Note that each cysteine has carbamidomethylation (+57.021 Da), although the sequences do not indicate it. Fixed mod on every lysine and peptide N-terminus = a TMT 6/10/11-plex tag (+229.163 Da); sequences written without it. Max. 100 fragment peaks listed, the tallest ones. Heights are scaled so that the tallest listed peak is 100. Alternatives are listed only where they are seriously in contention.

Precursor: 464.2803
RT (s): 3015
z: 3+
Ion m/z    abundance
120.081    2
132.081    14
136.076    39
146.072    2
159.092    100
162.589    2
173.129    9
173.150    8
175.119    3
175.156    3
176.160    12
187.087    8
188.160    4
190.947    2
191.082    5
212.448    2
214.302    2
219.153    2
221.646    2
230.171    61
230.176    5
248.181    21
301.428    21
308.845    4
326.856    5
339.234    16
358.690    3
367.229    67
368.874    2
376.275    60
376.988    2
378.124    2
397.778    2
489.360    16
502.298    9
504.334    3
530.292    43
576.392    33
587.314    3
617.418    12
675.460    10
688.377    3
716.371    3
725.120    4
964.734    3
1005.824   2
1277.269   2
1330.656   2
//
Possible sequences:
- HYWVSLK [99%]
Modified residues: only the fixed ones
Chemical formula: C62[13C]8H105N13[15N]2O14
Calculated monoisotopic mass: 1389.8175 Da
Precursor error: +1.2 ppm
Matched intensity: 73%
Bonds covered: 6 of 6
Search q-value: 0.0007
From protein: Rho guanine nucleotide exchange factor TIAM1 (Tiam1, Q60610)
Protein positions: 464-470
Assignments: 136.08 imm. Y, 159.09 imm. W, 230.17 whole tag, 339.23 a1, 358.69 b3^2, 367.23 b1, 376.28 y1, 489.36 y2, 502.30 a2, 530.29 b2, 576.39 y3, 675.46 y4, 688.38 a3, 716.37 b3

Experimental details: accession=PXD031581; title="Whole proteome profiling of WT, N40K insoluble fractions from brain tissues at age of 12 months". The origin of the sample is Mus musculus. Proteolysis: trypsin. Spectra were recorded on Q Exactive HF using HCD fragmentation.